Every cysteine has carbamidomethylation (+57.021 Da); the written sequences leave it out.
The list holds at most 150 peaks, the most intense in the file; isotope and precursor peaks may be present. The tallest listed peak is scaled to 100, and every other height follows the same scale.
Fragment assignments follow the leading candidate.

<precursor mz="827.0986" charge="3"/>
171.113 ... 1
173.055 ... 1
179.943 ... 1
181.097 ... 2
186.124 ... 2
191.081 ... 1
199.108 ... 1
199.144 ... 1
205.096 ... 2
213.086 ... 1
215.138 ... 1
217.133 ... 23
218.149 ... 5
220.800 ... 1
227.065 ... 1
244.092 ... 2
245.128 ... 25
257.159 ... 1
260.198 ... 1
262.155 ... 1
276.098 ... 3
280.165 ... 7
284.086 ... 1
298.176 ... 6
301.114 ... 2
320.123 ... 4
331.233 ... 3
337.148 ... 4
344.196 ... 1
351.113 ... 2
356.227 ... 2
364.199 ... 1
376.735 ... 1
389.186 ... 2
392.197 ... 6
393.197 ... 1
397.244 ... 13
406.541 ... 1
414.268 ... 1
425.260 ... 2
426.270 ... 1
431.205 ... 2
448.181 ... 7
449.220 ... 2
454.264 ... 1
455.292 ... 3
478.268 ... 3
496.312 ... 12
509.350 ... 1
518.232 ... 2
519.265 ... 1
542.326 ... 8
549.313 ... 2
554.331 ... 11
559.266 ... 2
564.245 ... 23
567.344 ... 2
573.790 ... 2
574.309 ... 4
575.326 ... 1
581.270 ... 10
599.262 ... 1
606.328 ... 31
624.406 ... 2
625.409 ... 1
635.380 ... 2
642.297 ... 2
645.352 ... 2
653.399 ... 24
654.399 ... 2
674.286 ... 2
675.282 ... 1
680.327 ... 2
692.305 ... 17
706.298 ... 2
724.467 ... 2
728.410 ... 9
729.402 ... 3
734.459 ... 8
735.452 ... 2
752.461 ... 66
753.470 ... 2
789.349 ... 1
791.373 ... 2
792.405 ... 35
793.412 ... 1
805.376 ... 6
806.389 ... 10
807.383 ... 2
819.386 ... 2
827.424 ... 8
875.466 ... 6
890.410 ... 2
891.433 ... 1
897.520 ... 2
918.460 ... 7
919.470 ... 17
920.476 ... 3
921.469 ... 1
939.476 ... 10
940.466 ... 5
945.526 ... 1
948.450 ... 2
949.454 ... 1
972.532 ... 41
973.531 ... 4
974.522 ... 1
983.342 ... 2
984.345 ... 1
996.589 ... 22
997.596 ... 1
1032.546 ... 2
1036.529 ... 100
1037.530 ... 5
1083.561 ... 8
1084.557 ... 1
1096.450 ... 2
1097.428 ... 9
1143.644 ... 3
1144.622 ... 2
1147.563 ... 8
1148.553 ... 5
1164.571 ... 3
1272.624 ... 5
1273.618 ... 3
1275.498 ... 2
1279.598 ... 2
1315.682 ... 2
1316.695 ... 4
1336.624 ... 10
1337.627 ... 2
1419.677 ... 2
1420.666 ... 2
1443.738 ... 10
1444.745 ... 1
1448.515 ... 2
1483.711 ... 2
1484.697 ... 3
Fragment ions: 1036.529 [y9] | 752.461 [b8] | 972.532 [y9-CH4SO] | 792.405 [y7] | 606.328 [y6] | 245.128 [internal PF] | 653.399 [b7] | 217.133 [internal PF-CO] | 564.245 [internal PFFGD] | 996.589 [b10] | 692.305 [internal PFFGDQ] | 397.244 [internal PTVV] | 496.312 [internal PTVVV] | 554.331 [b6] | 1336.624 [y12] | 939.476 [y8] | 1443.738 [b14] | 728.410 [y7-CH4SO] | 542.326 [y6-CH4SO] | 1147.563 [y10-NH3] | 734.459 [b8-H2O] | 448.181 [internal FGDQ] | 280.165 [internal PTV-H2O] | 298.176 [internal PTV] | 392.197 [internal PFF] | 218.149 [y2] | 1037.530 [y9 13C] | 973.531 [y9-CH4SO 13C] | 320.123 [internal FGD] | 331.233 [y3] | 276.098 [internal GAM[+15.9949]] | 1164.571 [y10] | 478.268 [y4] | 1143.644 [b11] | 654.399 [b7 13C] | 753.470 [b8 13C] | 186.124 [internal GK] | 244.092 [internal DQ] | 301.114 [internal GDQ] | 559.266 [internal QPFW] | 181.097 [internal PT-H2O] | 1279.598 [y11] | 549.313 [y5] | 635.380 [b7-H2O] | 724.467 [a8] | 449.220 [internal PFFG] | 425.260 [b9++] | 735.452 [b8-NH3] | 431.205 [internal PFW] | 1337.627 [y12 13C] | 1315.682 [b13] | 389.186 [internal GAM[+15.9949]I] | 706.298 [internal PFWGAM[+15.9949]] | 1483.711 [y13] | 205.096 [internal FG] | 173.055 [internal GD] | 257.159 [b3] | 414.268 [y4-CH4SO] | 1444.745 [b14 13C] | 376.735 [b8++] | 199.144 [internal VV] | 171.113 [internal PT-CO] | 199.108 [internal PT] | 344.196 [internal VPF] | 793.412 [y7 13C] | 997.596 [b10 13C] | 426.270 [internal KPTV] | 393.197 [internal PFF 13C]
ID: AGKPTVVVPFFGDQPFWGAM[+15.9949]IAK
Certainty: almost certain
Competing matches: none found
Mods: oxidation on M20
Elemental formula: C119H175N27O29S
Calculated monoisotopic mass: 2478.2770 Da
Precursor mass error: -1.2 ppm
Matched intensity: 76%
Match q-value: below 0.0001
Source protein: Glycosyltransferase family 28 N-terminal domain-containing protein (SMACR_05173, A0A8S8ZVY4)
Protein positions: 512-534
Taxon: Sordaria macrospora
Stretches of unproven order: A1-K3, P4-V6, A22-K23

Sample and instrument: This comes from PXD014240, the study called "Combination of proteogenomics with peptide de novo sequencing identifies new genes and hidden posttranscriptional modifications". Sample species: Sordaria macrospora. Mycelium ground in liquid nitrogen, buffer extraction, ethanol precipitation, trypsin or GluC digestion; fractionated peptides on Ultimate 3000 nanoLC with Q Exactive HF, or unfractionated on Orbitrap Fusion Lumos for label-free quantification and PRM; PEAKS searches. Sample details: strain: R19027 (wild type); genotype: wild type; genome: PRJNA391581; material: mycelium; time: 7 days; medium: BMM liquid medium; method: trypsin digestion, pH 8. Protein digestion was performed with trypsin.